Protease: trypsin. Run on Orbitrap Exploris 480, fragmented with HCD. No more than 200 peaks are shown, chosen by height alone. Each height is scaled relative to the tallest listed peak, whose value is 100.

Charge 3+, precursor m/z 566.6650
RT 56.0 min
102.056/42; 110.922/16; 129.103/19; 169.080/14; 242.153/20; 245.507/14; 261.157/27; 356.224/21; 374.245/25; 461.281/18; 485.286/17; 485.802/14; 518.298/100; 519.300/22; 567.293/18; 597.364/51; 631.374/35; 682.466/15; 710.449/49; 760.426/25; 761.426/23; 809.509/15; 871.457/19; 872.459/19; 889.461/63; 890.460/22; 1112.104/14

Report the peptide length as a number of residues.
15 residues long.

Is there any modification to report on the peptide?
Modifications to report: none.

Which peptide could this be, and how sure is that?
IQLLELVEELGSLNK
Reliability: 0.99

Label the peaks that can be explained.
ion	m/z
Imm-E	102.056
y(1)-H2O	129.103
b(2)	242.153
y(2)	261.157
y(3)	374.245
y(4)	461.281
y(5)	518.298
y(5) 13C	519.300
b(5)	597.364
y(6)	631.374
b(6)	710.449
y(7)	760.426
y(7) 13C	761.426
b(7)	809.509
y(8)-H2O	871.457
y(8)-H2O 13C	872.459
y(8)	889.461
y(8) 13C	890.460

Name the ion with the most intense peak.
m/z 518.298 is labelled y(5), which refers to the last 5 residues (GSLNK), charge 1+.

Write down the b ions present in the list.
b2, b5, b6 and b7.